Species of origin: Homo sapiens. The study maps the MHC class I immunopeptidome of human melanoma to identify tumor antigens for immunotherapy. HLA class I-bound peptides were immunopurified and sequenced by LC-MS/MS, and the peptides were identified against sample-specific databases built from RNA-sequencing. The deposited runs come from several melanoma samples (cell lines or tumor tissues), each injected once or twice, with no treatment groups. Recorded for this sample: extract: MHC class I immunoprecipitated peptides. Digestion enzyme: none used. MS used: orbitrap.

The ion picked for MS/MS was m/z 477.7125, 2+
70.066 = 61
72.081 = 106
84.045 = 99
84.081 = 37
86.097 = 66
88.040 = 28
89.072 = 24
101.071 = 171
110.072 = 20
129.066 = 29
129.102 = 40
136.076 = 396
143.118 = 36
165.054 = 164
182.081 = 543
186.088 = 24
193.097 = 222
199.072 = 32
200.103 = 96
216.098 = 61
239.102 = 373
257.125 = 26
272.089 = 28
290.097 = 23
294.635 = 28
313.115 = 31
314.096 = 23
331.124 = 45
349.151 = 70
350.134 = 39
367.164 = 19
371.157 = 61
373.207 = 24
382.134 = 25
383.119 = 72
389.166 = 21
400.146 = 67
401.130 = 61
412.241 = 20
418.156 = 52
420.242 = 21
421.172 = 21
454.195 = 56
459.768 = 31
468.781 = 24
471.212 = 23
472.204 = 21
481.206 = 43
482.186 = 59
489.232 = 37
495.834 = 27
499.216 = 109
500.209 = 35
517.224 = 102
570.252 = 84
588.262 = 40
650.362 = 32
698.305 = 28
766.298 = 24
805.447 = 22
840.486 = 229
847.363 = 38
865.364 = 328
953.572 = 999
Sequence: QSDSVAQGY
Match confidence: very strong, 99%
Also possible: none in contention
PTMs: none | Formula: C39H59N11O17 | Calculated monoisotopic mass: 953.4090 Da | Mass error: +1.5 ppm | Share of listed intensity explained: 49% | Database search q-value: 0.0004 | Source protein: Isocitrate dehydrogenase [NADP] cytoplasmic (IDH1, O75874) | Observed mass: 953.410 Da | Order not shown by the fragments: Q1-S2
Fragment annotation: 182.081 [y1+] | 239.102 [y2+] | 367.164 [y3+] | 216.098 [b2+] | 331.124 [b3+] | 418.156 [b4+] | 517.224 [b5+] | 588.262 [b6+] | 349.151 [y3-H2O+] | 350.134 [y3-NH3+] | 421.172 [y4-NH3+] | 199.072 [b2-NH3+] | 313.115 [b3-H2O+] | 314.096 [b3-NH3+] | 400.146 [b4-H2O+] | 401.130 [b4-NH3+] | 499.216 [b5-H2O+] | 570.252 [b6-H2O+] | 698.305 [b7-H2O+] | 101.071 [a1+] | 489.232 [a5+] | 186.088 [internal QG] | 200.103 [internal AQ] | 257.125 [internal AQG] | 272.089 [internal SDS-H2O] | 290.097 [internal SDS] | 389.166 [internal SDSV] | 72.081 [imm(V)] | 84.045 [imm(Q-NH3)] | 88.040 [imm(D)] | 136.076 [imm(Y)]